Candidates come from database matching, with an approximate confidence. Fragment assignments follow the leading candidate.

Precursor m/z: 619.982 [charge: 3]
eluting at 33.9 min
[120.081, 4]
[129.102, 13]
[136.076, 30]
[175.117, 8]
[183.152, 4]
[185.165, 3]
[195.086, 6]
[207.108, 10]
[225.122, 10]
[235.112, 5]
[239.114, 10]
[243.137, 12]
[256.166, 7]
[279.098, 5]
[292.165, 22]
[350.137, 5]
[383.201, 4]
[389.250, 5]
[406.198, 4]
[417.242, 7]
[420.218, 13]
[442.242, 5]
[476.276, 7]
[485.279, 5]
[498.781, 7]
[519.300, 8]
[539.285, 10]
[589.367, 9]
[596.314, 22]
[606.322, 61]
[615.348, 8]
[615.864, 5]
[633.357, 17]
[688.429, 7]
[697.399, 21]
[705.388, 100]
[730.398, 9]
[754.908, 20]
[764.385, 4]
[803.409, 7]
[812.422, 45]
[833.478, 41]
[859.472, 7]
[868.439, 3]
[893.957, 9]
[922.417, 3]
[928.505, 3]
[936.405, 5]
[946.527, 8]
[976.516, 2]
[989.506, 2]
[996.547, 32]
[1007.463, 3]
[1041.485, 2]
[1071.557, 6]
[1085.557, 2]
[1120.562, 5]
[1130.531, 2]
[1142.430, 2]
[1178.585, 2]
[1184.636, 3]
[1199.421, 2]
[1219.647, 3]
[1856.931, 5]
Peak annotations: 136.076 is immonium Y, 175.117 is y1, 235.112 is b2, 350.137 is b3, 389.250 is y3, 476.276 is y4, 589.367 is y5, 615.864 is y10²⁺, 688.429 is y6, 697.399 is y11²⁺, 754.908 is y12²⁺, 803.409 is y13-H2O²⁺, 812.422 is y13²⁺, 893.957 is y14²⁺, 928.505 is y8-H2O, 946.527 is y8
Proposed peptide: AYDDYKREEVLSTIR
Match confidence: 99%
Also possible: none in contention
Modified residues: none; Chemical formula: C81H128N22O28; Calculated monoisotopic mass: 1856.9268 Da; Matched intensity: 27%; Cleavages seen: 11 of 14; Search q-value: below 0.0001; Residues whose order the peaks leave open: K6-R7, T13-I14

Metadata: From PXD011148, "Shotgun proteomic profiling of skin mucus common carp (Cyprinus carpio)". Species: Cyprinus carpio. The sample: material: skin mucus; treatment: non-exposed control; group: non-exposed control. Cleaved with trypsin. Note that the instrument was TripleTOF 5600.